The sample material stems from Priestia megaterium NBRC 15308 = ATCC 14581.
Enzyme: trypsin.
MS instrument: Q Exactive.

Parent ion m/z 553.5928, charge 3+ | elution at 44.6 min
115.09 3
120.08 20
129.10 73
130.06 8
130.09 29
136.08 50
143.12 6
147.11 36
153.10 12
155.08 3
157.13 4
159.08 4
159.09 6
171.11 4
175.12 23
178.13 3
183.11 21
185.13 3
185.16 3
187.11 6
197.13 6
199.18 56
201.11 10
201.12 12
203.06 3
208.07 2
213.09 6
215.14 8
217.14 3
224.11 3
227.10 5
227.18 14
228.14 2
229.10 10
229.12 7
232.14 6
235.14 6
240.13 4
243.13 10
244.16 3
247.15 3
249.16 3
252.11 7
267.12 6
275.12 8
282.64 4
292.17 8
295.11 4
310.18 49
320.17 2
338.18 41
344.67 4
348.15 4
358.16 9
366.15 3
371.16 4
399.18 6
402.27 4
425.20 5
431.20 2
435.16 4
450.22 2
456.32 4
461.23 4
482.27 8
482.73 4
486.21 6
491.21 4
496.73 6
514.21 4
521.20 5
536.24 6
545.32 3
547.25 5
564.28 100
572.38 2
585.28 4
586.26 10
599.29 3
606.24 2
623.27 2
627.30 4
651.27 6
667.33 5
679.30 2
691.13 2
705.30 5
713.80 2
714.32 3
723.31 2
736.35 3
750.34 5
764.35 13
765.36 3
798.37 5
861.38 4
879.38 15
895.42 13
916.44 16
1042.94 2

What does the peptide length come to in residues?
Its length is 13 residues.

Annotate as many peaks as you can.
129.10 (y1-H2O), 136.08 (imm Y), 310.18 (y2), 147.11 (y1), 130.09 (y1-NH3), 120.08 (imm F), 895.42 (y7), 764.35 (b6), 201.12 (a2), 586.26 (int PMIED), 358.16 (int IED), 292.17 (y2-H2O), 229.12 (b2), 496.73 (b8++), 399.18 (int FNH), 536.24 (y4-H2O), 798.37 (y6), 667.33 (y5), 425.20 (y3), 585.28 (y9++), 514.21 (int DFNH), 627.30 (b5), 736.35 (a6), 599.29 (a5), 431.20 (b7++)

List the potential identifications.
1. LDFNHHPMIEDYK (confidence 99%)

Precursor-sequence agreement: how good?
Calculation gives m/z 553.5926, hence an error of +0.4 ppm.

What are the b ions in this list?
b2, b5, b6, b7 and b8.

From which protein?
Cobalamin-independent methionine synthase MetE C-terminal/archaeal domain-containing protein (BG04_1726, A0A0B6AI05), residues 112 to 124.

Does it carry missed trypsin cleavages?
Zero missed sites.